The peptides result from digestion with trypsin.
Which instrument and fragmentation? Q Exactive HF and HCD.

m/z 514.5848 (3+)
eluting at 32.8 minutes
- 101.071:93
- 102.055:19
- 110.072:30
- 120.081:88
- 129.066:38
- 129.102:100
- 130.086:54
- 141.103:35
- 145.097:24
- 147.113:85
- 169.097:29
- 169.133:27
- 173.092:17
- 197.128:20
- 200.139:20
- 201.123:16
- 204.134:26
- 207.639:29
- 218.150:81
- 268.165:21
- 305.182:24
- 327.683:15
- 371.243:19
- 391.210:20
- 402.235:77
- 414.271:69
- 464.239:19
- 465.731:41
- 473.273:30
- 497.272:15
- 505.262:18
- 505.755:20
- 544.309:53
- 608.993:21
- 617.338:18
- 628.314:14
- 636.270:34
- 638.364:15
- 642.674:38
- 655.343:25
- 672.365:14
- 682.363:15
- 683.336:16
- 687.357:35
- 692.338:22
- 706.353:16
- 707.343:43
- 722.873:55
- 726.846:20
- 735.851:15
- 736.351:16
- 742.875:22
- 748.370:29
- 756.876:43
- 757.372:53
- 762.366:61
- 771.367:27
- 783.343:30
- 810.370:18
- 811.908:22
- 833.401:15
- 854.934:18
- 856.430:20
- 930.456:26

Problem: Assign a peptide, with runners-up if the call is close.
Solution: GPHAASDFSQAAPTGK 99%

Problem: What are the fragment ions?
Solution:
mz,ion
101.071,imm(Q)
110.072,imm(H)
120.081,imm(F)
129.102,y1-18
130.086,y1-17
147.113,y1
204.134,y2
305.182,y3
327.683,y7-18^2
402.235,y4
473.273,y5
544.309,y6
636.270,b7
655.343,y7-17
672.365,y7
771.367,precursor^2
783.343,b8